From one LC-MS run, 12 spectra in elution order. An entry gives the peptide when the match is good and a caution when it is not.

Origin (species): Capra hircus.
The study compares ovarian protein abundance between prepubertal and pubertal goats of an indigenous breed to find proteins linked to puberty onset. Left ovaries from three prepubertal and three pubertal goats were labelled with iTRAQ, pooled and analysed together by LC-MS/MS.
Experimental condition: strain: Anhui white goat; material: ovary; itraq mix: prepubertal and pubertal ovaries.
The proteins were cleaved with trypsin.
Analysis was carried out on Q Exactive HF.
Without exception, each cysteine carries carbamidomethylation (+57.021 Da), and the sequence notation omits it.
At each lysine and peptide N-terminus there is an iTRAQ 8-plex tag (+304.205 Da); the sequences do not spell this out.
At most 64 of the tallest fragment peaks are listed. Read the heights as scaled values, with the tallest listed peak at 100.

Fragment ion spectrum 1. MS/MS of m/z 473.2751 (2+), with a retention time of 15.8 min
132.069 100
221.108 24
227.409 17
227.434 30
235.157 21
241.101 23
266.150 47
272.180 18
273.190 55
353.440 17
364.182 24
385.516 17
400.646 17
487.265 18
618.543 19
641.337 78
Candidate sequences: unidentified
Neutral mass: 944.536 Da

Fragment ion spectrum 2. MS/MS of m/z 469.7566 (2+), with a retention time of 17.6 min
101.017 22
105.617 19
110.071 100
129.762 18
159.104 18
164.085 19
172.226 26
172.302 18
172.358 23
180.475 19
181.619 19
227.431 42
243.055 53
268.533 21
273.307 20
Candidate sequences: unidentified
Neutral mass: 937.499 Da

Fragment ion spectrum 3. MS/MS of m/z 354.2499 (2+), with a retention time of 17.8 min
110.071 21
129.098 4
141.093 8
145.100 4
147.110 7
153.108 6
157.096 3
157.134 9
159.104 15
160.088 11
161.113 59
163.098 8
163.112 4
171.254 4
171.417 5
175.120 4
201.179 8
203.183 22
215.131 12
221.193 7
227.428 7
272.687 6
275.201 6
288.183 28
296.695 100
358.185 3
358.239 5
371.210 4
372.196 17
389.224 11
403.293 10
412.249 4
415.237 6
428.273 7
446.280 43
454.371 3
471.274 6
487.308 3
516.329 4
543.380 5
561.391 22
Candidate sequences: none found
Neutral mass: 706.485 Da

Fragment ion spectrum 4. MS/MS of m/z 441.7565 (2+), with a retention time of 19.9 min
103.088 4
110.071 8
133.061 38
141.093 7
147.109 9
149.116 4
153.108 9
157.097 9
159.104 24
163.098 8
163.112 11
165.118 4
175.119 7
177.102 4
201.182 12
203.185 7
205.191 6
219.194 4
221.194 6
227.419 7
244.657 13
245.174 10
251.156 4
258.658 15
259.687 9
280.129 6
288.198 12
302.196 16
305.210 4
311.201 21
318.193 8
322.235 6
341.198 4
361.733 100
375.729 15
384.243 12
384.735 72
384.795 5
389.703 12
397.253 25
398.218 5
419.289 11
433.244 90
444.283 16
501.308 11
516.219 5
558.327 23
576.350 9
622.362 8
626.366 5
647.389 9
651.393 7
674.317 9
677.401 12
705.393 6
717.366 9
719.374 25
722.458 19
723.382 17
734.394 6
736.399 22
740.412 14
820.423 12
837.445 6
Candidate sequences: unassigned
Neutral mass: 881.498 Da

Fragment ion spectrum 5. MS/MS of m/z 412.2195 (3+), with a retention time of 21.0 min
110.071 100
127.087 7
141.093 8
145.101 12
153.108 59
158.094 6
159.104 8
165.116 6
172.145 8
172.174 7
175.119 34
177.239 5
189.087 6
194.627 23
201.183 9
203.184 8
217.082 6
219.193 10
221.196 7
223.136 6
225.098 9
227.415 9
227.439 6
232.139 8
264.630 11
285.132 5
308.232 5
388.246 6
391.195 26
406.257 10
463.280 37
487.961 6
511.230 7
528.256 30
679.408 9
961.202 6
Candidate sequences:
1. TGPFHSER | leaning, 80%
Neutral mass: 1233.637 Da
Annotation:
mz,ion
175.119,y(1)+
391.195,y(3)+
528.256,y(4)+
264.630,y(4)++
406.257,b(1)+
463.280,b(2)+
158.094,y(1)-NH3+
511.230,y(4)-NH3+
189.087,internal SE-CO
217.082,internal SE
225.098,internal HS
285.132,internal FH
110.071,immonium H

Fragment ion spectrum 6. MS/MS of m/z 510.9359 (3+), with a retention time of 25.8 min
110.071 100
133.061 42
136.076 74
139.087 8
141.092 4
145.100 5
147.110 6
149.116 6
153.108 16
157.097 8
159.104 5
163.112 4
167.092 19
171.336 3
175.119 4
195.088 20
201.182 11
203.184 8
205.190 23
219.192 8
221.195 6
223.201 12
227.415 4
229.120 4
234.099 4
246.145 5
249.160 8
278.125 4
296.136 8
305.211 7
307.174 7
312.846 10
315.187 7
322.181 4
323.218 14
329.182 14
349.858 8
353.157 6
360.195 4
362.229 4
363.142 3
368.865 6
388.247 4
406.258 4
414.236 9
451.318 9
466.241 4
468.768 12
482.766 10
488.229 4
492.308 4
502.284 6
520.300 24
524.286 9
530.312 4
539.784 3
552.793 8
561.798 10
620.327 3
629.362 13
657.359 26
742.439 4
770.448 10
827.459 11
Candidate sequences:
1. WETSRTGSFR | leaning, 70%
Neutral mass: 1529.786 Da
Annotation:
mz,ion
175.119,y(1)+
322.181,y(2)+
466.241,y(4)+
620.327,b(2)+
482.766,b(5)++
561.798,b(7)++
524.286,b(6)-H2O++
552.793,b(7)-H2O++
305.211,intact tag

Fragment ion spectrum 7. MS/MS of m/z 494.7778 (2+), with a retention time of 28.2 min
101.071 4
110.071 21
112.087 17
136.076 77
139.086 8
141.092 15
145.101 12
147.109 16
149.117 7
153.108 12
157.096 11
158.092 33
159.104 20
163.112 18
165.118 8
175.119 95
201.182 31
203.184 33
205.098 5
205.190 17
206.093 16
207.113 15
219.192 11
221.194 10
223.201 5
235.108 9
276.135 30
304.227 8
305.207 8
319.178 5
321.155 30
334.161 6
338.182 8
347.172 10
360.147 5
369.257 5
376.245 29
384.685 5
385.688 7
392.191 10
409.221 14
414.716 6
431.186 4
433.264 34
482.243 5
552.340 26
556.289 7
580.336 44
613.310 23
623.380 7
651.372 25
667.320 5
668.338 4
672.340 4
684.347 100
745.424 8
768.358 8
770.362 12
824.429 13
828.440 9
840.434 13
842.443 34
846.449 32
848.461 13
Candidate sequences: unassigned
Neutral mass: 987.541 Da

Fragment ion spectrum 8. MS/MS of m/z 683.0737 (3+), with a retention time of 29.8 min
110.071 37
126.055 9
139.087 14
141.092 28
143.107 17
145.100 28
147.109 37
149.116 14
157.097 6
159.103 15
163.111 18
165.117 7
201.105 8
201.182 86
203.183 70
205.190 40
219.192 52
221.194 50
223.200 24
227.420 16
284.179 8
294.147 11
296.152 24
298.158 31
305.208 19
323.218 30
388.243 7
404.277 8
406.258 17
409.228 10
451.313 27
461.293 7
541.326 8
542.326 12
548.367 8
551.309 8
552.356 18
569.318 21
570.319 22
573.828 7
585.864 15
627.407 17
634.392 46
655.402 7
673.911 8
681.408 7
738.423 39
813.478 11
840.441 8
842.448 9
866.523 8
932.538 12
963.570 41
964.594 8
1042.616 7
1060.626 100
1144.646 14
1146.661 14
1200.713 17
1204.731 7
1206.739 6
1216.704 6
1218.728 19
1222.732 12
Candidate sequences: not identified
Neutral mass: 2046.199 Da

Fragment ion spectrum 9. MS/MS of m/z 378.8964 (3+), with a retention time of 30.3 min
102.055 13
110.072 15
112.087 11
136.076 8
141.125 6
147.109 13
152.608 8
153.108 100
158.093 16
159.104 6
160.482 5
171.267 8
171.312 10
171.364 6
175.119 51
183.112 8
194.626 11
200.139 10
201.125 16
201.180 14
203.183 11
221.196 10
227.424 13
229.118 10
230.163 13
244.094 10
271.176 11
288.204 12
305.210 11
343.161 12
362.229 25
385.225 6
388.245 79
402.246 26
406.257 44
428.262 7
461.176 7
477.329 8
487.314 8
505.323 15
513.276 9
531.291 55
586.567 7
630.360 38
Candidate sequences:
1. TVVENIR | fairly confident, 95%
Mods: only the fixed ones
Formula: C42[13C]7H87N14[15N]O15
Bonds covered: 6 of 6
Neutral mass: 1133.667 Da
Annotation:
mz,ion
175.119,y(1)+
288.204,y(2)+
402.246,y(3)+
531.291,y(4)+
630.360,y(5)+
406.257,b(1)+
505.323,b(2)+
158.093,y(1)-NH3+
271.176,y(2)-NH3+
385.225,y(3)-NH3+
513.276,y(4)-H2O+
487.314,b(2)-H2O+
477.329,a(2)+
343.161,internal VEN
102.055,immonium E
112.087,immonium R-NH3

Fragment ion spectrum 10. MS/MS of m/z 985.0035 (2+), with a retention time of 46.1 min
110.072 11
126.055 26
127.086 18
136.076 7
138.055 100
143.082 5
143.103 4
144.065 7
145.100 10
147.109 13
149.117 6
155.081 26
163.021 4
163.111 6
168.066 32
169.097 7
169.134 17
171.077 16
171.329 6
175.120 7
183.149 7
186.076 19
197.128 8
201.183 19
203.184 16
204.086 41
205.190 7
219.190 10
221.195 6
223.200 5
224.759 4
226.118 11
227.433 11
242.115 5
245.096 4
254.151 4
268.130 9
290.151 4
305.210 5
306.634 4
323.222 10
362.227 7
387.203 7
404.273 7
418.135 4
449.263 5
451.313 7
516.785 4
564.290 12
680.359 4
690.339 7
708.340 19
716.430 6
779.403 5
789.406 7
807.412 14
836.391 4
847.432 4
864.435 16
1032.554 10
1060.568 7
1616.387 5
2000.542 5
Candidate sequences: no peptide assigned
Neutral mass: 1967.992 Da

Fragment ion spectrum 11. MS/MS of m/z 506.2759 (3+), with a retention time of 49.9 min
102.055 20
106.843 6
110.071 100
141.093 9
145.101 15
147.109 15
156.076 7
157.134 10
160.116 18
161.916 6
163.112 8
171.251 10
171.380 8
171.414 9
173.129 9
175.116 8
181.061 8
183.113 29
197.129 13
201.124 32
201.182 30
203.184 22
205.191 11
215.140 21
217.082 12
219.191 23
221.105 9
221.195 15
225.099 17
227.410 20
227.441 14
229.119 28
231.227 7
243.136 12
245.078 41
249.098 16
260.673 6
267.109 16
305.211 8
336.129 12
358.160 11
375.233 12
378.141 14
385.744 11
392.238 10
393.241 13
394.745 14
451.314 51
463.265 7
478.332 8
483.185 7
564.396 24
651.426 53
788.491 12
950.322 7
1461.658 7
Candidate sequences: none found
Neutral mass: 1515.806 Da

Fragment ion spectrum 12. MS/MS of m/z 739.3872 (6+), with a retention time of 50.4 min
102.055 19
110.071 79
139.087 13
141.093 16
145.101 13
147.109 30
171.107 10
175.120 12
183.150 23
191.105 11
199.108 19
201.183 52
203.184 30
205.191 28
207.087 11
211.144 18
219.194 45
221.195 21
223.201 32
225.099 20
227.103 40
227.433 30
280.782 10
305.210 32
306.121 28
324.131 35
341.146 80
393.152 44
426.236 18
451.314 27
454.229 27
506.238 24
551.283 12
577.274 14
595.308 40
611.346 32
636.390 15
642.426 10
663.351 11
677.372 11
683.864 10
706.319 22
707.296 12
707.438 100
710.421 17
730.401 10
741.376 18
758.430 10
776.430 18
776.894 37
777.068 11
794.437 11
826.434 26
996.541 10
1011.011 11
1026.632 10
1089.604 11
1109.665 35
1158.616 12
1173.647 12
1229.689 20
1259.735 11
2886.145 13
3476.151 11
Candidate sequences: no reliable match
Neutral mass: 4430.280 Da